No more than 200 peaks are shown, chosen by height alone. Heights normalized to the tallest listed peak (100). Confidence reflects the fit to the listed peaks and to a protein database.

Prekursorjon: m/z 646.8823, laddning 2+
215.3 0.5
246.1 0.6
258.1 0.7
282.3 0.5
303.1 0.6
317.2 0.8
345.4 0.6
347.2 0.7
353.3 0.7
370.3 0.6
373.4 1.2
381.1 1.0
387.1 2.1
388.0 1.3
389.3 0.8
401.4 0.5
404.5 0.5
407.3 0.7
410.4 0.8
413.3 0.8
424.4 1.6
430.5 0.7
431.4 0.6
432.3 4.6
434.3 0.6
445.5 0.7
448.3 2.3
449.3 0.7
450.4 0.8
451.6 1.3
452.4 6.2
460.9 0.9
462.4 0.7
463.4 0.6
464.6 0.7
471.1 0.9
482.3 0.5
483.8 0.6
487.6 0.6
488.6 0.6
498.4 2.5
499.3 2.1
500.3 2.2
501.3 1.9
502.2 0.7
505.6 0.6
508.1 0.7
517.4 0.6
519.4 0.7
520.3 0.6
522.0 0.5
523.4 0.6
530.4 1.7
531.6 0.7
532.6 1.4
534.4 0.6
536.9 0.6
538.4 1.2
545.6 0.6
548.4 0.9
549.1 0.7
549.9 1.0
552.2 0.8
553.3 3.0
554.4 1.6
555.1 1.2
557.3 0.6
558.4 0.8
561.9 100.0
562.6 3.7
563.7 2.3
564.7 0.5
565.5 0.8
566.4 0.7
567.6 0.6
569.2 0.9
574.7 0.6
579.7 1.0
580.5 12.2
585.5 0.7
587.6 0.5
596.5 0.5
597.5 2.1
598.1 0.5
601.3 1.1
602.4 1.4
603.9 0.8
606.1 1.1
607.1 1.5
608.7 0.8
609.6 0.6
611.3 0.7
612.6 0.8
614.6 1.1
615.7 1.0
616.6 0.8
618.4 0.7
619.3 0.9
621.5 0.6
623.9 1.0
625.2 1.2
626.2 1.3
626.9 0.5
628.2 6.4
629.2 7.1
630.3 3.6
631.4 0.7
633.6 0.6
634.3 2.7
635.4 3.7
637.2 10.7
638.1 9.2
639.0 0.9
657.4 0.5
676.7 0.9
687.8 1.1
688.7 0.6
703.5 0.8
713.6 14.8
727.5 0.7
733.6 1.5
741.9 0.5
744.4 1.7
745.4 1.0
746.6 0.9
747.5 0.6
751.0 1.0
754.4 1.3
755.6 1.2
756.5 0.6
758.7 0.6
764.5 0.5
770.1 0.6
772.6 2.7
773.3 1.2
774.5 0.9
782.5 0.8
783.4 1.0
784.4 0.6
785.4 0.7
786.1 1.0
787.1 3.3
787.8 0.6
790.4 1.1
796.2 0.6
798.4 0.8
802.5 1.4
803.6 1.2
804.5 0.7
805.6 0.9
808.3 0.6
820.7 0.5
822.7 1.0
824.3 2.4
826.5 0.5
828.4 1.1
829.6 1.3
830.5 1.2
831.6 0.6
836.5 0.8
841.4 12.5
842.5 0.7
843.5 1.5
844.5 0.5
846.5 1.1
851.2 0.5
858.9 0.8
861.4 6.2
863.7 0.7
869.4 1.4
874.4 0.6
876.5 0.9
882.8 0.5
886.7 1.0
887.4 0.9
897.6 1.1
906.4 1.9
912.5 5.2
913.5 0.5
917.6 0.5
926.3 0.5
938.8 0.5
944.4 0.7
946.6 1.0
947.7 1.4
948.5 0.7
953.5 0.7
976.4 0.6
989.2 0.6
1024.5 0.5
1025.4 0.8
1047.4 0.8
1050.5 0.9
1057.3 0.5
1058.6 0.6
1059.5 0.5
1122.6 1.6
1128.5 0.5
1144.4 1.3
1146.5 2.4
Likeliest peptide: VAPLAQPAIDAVK (99%)
Formula: C59H101N15O17 | Calculated mass: 1291.7500 Da | Intensity explained: 44% | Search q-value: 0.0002 | Neutral mass: 1291.750 Da
Interpreted peaks:
y4 432.3
b5 452.4
y11²⁺ 561.9
b6 580.5
y12²⁺ 597.5
y7 713.6
y8 841.4
y8 M+1 842.5
b9 861.4
y9 912.5
y9 M+1 913.5
b12 1146.5

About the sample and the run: Species in the dataset: Bathymodiolus thermophilus and Bathymodiolus azoricus. Sample conditions: material: gill tissue. The proteins had been digested by trypsin. MS2 resolution: low (0.5 m/z tolerance).